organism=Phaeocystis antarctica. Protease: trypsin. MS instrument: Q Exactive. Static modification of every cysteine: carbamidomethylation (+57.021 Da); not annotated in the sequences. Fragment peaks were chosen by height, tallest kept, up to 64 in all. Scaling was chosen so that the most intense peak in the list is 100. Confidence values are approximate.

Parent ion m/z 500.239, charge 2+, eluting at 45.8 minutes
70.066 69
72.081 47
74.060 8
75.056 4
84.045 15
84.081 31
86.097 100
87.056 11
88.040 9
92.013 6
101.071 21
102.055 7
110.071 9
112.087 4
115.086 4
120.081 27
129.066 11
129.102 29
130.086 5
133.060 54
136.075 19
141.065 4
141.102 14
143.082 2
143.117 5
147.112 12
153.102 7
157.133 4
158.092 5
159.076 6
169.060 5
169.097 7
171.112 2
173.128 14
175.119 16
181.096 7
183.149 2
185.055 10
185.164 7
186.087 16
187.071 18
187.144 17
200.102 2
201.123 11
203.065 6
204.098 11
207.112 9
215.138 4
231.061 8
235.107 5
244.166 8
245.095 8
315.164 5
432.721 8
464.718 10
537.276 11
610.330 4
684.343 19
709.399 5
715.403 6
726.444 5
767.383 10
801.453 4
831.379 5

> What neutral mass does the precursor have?
The neutral mass is 998.463 Da, from (m/z − 1.00728) × 2.

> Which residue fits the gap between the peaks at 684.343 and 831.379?
Observed 147.036, residue mass 147.035, matched to methionine (M) with oxidation.

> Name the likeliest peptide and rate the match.
APM[Oxidation]FSFQR
Confidence: 99%

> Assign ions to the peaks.
70.066 = imm P; 84.045 = imm Q-NH3; 101.071 = imm Q; 112.087 = imm R-NH3; 120.081 = imm F; 141.102 = a2; 158.092 = y1-NH3; 169.097 = b2; 175.119 = y1; 432.721 = y7-CH4SO 2+; 464.718 = y7 2+; 537.276 = y4; 684.343 = y5; 767.383 = y6-CH4SO; 831.379 = y6

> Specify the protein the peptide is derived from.
MGS-like domain-containing protein (PANT1444_LOCUS1874, A0A7S0DZE2), residues 4 to 11.

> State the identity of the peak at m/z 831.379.
The signal at m/z 831.379 is annotated y6: the last 6 residues (MFSFQR), charge 1+.